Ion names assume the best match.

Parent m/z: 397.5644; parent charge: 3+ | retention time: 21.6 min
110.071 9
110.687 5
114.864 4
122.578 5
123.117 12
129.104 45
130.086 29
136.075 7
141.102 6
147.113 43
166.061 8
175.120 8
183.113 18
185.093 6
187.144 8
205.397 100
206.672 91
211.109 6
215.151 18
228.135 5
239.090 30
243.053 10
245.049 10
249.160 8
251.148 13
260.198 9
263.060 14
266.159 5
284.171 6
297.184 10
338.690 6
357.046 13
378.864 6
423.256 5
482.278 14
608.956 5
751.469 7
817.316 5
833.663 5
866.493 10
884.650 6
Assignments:
ion	m/z
y1	147.113
y2	260.198
y3	423.256
y6	751.469
y7	866.493
y8^2+	482.278
b2	228.135
y1-18	129.104
y1-17	130.086
b2-17	211.109
imm Y	136.075
Peptide call: INPDKTVYIK (99%)
Modified residues: none | Matched intensity: 29% | Backbone bonds with an ion: 6 of 9 | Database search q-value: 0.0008 | Order not shown by the fragments: I1-N2, K5-V7

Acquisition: The sample is from Pyrococcus furiosus. Conditions of this sample: strain: HisOnly; material: His-tag affinity eluate from cell lysate; genotype: plasmid expressing 6xHis-tag only; treatment: pulldown bait: His-tag only (control); time: 12 hours growth; medium: half-strength SME with yeast extract, peptone, pyruvate; setting: 95 °C, anaerobic. Protease: trypsin. Measurements were performed with Q Exactive HF as the instrument.